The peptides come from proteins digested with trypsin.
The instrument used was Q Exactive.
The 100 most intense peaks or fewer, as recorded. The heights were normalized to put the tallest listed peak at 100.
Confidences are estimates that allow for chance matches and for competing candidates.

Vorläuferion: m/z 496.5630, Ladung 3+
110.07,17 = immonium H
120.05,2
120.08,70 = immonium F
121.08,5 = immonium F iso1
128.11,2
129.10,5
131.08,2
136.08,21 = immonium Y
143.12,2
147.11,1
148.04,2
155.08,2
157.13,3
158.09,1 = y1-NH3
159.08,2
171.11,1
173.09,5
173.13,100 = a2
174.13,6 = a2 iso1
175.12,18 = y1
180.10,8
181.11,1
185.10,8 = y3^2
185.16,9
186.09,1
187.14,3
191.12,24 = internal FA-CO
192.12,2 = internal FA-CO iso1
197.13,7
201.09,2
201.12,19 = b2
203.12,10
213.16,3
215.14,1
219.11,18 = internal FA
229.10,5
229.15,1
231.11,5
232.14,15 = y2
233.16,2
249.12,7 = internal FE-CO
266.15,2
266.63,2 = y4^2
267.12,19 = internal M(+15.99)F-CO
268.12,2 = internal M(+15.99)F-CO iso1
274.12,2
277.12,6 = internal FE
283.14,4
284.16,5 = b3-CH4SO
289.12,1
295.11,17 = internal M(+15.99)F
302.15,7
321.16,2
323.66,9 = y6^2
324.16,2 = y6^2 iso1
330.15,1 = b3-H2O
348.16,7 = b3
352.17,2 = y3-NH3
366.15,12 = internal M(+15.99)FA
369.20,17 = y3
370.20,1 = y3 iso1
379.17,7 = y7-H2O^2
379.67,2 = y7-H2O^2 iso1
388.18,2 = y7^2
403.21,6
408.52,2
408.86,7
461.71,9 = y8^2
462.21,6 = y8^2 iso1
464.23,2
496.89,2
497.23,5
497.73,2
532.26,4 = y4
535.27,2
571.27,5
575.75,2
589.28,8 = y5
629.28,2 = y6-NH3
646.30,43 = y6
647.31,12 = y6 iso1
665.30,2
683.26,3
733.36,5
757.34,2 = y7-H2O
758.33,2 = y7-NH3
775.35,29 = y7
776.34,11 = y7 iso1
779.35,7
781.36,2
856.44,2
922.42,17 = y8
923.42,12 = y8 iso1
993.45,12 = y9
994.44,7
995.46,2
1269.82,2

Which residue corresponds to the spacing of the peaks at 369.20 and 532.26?
A gap of 163.06 fits tyrosine (Y), residue mass 163.06.

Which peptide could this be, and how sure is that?
SLM(+15.99)FAFEGGYHGR, 99%

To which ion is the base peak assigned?
Ion: a2. m/z: 173.13. Corresponds to the first 2 residues (SL), charge 1+, minus CO.

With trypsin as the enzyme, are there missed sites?
There are none.

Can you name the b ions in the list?
b2 and b3.